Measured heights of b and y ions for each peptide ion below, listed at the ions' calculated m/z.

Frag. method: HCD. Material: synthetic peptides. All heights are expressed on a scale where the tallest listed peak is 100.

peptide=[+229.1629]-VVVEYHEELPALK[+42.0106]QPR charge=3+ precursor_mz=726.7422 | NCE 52
175.119   19 = y1,
272.172   22 = y2,
329.239   100 = b1,
400.230   3 = y3,
428.307   85 = b2,
478.774   2 = b6^2,
527.375   48 = b3,
543.295   1 = b7^2,
570.336   3 = y4,
656.418   69 = b4,
683.420   2 = y5,
754.457   3 = y6,
819.481   15 = b5,
851.510   8 = y7,
964.594   1 = y8

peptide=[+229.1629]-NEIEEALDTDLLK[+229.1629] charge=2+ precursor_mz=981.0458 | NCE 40
376.276   100 = y1,
489.360   28 = y2,
559.337   5 = y8^2,
586.340   24 = b3,
602.444   34 = y3,
688.380   4 = y10^2,
715.382   29 = b4,
717.471   7 = y4,
818.518   21 = y5,
844.425   45 = b5,
915.462   38 = b6,
933.545   11 = y6,
1028.546   12 = b7,
1046.630   7 = y7,
1117.667   8 = y8,
1143.573   24 = b8,
1359.648   26 = b10

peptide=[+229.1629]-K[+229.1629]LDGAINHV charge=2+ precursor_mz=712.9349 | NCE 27
255.145   32 = y2,
369.188   22 = y3,
472.302   3 = b5^2,
482.272   5 = y4,
528.845   5 = b6^2,
585.866   28 = b7^2,
587.428   4 = b1,
610.331   33 = y6,
654.395   100 = b8^2,
815.539   36 = b3,
943.598   5 = b5,
1056.682   20 = b6,
1170.725   21 = b7